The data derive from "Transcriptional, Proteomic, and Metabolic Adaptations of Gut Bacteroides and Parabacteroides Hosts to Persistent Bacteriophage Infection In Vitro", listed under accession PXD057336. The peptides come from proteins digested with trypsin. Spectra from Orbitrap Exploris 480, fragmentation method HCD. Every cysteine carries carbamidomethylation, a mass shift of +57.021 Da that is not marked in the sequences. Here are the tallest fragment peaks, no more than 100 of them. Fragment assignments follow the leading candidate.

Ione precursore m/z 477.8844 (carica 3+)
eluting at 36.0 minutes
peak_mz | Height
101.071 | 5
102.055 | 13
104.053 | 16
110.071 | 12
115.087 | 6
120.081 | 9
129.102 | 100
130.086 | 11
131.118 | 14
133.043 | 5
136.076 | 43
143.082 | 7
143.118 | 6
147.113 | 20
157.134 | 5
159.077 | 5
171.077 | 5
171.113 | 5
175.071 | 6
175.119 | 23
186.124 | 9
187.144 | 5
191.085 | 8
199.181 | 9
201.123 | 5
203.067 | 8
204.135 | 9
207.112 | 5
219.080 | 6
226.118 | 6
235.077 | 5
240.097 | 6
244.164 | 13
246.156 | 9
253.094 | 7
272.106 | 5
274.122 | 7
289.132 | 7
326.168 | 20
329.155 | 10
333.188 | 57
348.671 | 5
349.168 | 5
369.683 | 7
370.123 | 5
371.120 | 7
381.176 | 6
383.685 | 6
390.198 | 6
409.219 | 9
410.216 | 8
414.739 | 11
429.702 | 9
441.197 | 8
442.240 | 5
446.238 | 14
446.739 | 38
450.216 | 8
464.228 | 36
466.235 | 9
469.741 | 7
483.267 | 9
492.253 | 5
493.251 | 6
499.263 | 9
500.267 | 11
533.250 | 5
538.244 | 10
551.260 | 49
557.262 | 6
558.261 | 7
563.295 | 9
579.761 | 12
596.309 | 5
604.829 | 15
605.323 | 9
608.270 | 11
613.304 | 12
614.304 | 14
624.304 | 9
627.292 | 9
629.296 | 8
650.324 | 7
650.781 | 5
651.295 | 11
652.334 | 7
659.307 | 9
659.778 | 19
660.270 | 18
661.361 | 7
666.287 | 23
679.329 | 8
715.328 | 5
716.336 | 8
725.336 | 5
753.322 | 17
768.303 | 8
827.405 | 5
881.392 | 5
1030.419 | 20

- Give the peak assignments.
  y1 +R	175.12
y2 +A	246.16
y3 +S	333.19
y4 +M	464.23
y5 +S	551.26
y6 +D	666.29
y7 +S	753.32
y10 +GGY	1030.42
y11²⁺ +K	579.76
y12²⁺ +C	659.78
b2 +LC	274.12
b6	679.33
b7²⁺ +S	383.69
b8 +D	881.39
b8²⁺	441.20
y5-H2O	533.25
y12-H2O²⁺	650.78
Imm-M	104.05
Imm-C(cam)	133.04
Imm-Y	136.08

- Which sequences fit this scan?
  1) LCKGGYSDSMSAR, high
Likely also present: RGDIGNTSAM[Oxidation]YAR/3 at m/z 476.56, with b3 329.16, y3 409.22, b4 442.24, b5 499.26, b6 613.30, y5 627.29